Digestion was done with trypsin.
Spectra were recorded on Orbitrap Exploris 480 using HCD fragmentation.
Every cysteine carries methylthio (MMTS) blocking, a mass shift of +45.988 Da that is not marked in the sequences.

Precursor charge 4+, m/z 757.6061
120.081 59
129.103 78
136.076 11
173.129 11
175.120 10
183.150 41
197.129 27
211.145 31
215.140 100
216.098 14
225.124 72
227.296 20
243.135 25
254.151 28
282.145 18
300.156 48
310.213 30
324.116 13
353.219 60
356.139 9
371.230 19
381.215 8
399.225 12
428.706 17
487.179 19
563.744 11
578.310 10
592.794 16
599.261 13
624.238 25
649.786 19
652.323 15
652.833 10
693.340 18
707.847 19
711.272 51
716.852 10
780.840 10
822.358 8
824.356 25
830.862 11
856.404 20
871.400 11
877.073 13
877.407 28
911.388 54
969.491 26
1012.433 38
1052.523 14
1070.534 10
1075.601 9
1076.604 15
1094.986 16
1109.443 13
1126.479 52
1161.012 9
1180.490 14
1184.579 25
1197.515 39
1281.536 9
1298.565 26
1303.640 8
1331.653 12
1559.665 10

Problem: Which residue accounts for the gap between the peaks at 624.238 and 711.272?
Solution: The distance between the peaks is 87.034, which fits the residue mass of serine (S), 87.032.

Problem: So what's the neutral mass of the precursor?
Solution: 3026.395 Da. Working: subtract the proton mass 1.00728 from the m/z, then multiply by 4.

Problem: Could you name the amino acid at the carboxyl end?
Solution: Arginine, R.

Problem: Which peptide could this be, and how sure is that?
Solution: ELGVPIVMHDYLTGGFTANTSLSHYCR
Conf.: 99%

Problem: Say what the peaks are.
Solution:
| m/z | ion |
|---|---|
| 120.081 | F immonium |
| 136.076 | Y immonium |
| 175.120 | y1+ |
| 183.150 | int. PI-CO |
| 197.129 | int. VP |
| 211.145 | int. PI |
| 215.140 | a2+ |
| 216.098 | int. NT |
| 225.124 | b2-H2O+ |
| 243.135 | b2+ |
| 254.151 | int. GVP |
| 282.145 | b3-H2O+ |
| 300.156 | b3+ |
| 310.213 | int. VPI |
| 324.116 | y2+ |
| 356.139 | y5++ |
| 371.230 | a4+ |
| 381.215 | b4-H2O+ |
| 399.225 | b4+ |
| 487.179 | y3+ |
| 563.744 | y9++ |
| 578.310 | int. PIVMH |
| 599.261 | y10++ |
| 624.238 | y4+ |
| 649.786 | y11++ |
| 693.340 | int. PIVMHD |
| 711.272 | y5+ |
| 822.358 | y15-NH3++ |
| 824.356 | y6+ |
| 830.862 | y15++ |
| 877.073 | y23+++ |
| 877.407 | y23+++ 13C |
| 911.388 | y7+ |
| 1012.433 | y8+ |
| 1094.986 | y19++ |
| 1109.443 | y9-NH3+ |
| 1126.479 | y9+ |
| 1180.490 | y10-NH3+ |
| 1197.515 | y10+ |
| 1281.536 | y11-NH3+ |
| 1298.565 | y11+ |
| 1559.665 | y14+ |

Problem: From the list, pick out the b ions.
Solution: b2, b3 and b4.

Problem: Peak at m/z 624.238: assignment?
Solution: The ion at m/z 624.238 is y4+, corresponding to the last 4 residues (HYCR), charge 1+.